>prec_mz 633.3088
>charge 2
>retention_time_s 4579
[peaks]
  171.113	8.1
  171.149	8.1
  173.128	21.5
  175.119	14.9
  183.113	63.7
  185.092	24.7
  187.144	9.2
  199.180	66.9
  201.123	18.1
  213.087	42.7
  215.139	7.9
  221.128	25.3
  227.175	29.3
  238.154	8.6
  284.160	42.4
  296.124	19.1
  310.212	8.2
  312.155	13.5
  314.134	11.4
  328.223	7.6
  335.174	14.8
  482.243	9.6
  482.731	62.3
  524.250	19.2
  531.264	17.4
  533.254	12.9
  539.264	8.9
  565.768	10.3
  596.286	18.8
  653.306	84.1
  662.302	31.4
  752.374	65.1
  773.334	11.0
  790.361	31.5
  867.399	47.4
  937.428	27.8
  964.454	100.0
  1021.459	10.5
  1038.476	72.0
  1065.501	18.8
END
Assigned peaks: 335.174 y3 +GMK | 482.243 y4 +F | 539.264 y5 +G | 596.286 y6 +G | 653.306 y7 +G | 752.374 y8 +V | 867.399 y9 +D | 964.454 y10 +P | 482.731 y10++ | 1065.501 y11 +T | 533.254 y11++ | 201.123 b2 +VT | 524.250 y11-H2O++ | 183.113 b2-H2O | 284.160 b3-H2O | 173.128 a2 | 185.092 internal PD-CO | 213.087 internal PD | 296.124 internal TPD-H2O | 312.155 internal PDV | 314.134 internal TPD
Sequence: VTTPDVGGGFGMK
Probability correct: 0.90
PTMs: none | Monoisotopic mass: 1264.6122 Da | Precursor mass error: -7.2 ppm | Matched intensity: 64% | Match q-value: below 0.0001 | Taxon: Ruegeria pomeroyi | Neutral mass: 1264.603 Da | Residues whose order the peaks leave open: V1-T2, G11-K13
Apparently also in the isolation window: IITFQMNQNR/2 at m/z 632.83, with 175.119 y1 | 227.175 b2 | 328.223 b3 | 531.264 y4 | 662.302 y5 | 790.361 y6 | 937.428 y7 | 1038.476 y8

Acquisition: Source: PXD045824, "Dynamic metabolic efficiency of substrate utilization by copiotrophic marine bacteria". Species listed for the study: Alteromonas macleodii and Ruegeria pomeroyi DSS-3. Conditions of this sample: strain: DSS-3; material: cells; medium: acetate. Proteins were digested with trypsin. Tandem mass spectra were obtained on Orbitrap Fusion.